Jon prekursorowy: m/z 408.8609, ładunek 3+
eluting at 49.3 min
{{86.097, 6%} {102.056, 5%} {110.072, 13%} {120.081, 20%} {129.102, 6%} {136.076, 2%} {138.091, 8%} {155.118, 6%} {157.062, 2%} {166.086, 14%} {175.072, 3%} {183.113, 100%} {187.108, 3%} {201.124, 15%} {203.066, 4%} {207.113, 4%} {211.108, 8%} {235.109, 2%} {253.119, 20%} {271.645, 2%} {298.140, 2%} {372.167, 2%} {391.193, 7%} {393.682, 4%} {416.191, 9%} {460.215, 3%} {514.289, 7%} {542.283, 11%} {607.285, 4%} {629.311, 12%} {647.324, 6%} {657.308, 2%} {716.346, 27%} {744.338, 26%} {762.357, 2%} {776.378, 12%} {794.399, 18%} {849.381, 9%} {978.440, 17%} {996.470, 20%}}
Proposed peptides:
* EVSDTRFHSF - 90%
Chemical formula: C54H77N15O18
Explained intensity: 41%
Backbone bonds with an ion: 4 of 9
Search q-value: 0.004
Observed mass: 1223.561 Da
Residues the ladder does not order: E1-V2, S3-D4, T5-H8
Peaks accounted for: 102.056 -> a1; 110.072 -> imm H; 120.081 -> imm F; 166.086 -> y1; 201.124 -> a2; 211.108 -> b2-H2O; 235.109 -> y2-H2O; 253.119 -> y2; 298.140 -> b3-H2O; 372.167 -> y3-H2O; 460.215 -> int. SDTR; 542.283 -> int. TRFH; 776.378 -> y6-H2O; 794.399 -> y6; 978.440 -> y8-H2O; 996.470 -> y8

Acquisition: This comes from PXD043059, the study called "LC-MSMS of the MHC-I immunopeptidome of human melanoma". Sampled organism(s): Homo sapiens. Conditions of this sample: extract: MHC class I immunoprecipitated peptides. Enzyme: none (no digestion step). Instrument | orbitrap.